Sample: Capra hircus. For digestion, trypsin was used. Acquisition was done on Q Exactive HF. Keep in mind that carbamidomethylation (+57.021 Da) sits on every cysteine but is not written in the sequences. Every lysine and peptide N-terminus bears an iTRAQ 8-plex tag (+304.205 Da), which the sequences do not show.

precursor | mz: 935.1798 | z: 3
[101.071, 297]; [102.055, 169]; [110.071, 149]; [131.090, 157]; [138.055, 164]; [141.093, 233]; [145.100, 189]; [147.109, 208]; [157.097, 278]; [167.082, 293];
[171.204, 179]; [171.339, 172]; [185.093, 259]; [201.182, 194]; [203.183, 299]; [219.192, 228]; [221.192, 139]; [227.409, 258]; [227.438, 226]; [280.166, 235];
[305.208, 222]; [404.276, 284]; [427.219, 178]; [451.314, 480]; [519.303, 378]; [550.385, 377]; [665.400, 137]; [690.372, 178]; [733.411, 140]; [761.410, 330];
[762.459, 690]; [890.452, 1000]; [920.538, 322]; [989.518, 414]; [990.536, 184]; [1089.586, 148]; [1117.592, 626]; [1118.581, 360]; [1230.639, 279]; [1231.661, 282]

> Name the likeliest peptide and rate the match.
VDGGGAEVQLPSLEGGLSAPDVK
Assignment confidence: confident, 99%

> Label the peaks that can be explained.
451.31 y1 | 550.39 y2 | 762.46 y4 | 920.54 y6 | 404.28 b1 | 519.30 b2 | 690.37 b5 | 761.41 b6 | 890.45 b7 | 989.52 b8 | 1117.59 b9 | 1230.64 b10 | 733.41 a6 | 1089.59 a9 | 157.10 internal PS-CO | 167.08 internal PS-H2O | 185.09 internal PS | 427.22 internal PSLE | 101.07 imm Q | 102.06 imm E

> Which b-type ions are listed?
b1, b2, b5, b6, b7, b8, b9 and b10.

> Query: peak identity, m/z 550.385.
At m/z 550.385 the ion is y2, which denotes the last 2 residues (VK), charge 1+.